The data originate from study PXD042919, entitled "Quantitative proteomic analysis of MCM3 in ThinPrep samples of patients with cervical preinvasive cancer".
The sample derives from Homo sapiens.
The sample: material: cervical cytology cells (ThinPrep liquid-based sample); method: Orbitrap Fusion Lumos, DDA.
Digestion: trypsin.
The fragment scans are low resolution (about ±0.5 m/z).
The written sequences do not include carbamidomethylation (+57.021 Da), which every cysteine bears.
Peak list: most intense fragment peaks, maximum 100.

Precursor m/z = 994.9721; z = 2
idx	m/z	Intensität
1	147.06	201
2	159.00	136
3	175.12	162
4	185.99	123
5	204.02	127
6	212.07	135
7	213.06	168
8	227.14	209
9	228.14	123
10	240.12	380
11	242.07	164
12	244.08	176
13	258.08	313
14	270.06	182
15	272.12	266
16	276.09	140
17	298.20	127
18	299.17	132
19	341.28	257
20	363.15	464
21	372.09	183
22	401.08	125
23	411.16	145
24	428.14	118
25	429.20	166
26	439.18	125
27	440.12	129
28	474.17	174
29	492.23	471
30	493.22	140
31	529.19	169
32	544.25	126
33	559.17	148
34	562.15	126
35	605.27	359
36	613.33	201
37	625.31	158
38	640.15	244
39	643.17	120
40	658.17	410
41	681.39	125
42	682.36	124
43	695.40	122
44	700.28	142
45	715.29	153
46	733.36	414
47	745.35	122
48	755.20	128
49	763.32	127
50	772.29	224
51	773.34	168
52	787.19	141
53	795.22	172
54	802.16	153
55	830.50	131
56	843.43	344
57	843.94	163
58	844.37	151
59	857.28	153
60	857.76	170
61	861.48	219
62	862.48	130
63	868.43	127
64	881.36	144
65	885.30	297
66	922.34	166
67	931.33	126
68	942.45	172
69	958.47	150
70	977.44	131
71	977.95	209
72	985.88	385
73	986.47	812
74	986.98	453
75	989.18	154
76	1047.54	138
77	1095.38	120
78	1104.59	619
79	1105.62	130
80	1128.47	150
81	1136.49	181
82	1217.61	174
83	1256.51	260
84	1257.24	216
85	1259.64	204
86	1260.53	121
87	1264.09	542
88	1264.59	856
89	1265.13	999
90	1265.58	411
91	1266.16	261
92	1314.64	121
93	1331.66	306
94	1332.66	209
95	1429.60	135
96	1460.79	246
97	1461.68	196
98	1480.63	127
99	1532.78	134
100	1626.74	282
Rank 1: (-17.03)-QCEKENLGWQKLESEK - 99%
Modified residues: cyclisation to pyroglutamate on the N-terminus
Theoretical neutral mass: 1987.9309 Da
Mass error: -0.7 ppm
Matched intensity: 42%
Bonds covered: 14 of 15
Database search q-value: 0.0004
Protein: Desmoplakin (DSP, P15924)
Residues: 1147-1162
Taxon: Homo sapiens
Measured neutral mass: 1987.930 Da
Residues whose order the peaks leave open: Q1-C2
Matched peaks: 147.06 [y1], 159.00 [immonium W], 244.08 [a2], 258.08 [y2-H2O], 272.12 [b2], 276.09 [y2], 363.15 [y3], 401.08 [b3], 474.17 [y4-H2O], 492.23 [y4], 493.22 [y4 isotope], 529.19 [b4], 605.27 [y5], 640.15 [b5-H2O], 658.17 [b5], 733.36 [y6], 755.20 [b6-NH3], 772.29 [b6], 843.43 [y7-H2O], 857.28 [a7 or b14 2+], 861.48 [y7], 862.48 [y7 isotope], 885.30 [b7], 942.45 [b8], 985.88 [p-H2O 2+], 1047.54 [y8], 1104.59 [y9], 1105.62 [y9 isotope], 1128.47 [b9], 1217.61 [y10], 1256.51 [b10], 1314.64 [y11-NH3], 1331.66 [y11], 1332.66 [y11 isotope], 1460.79 [y12], 1461.68 [y12 isotope], 1480.63 [b12-NH3], 1626.74 [b13]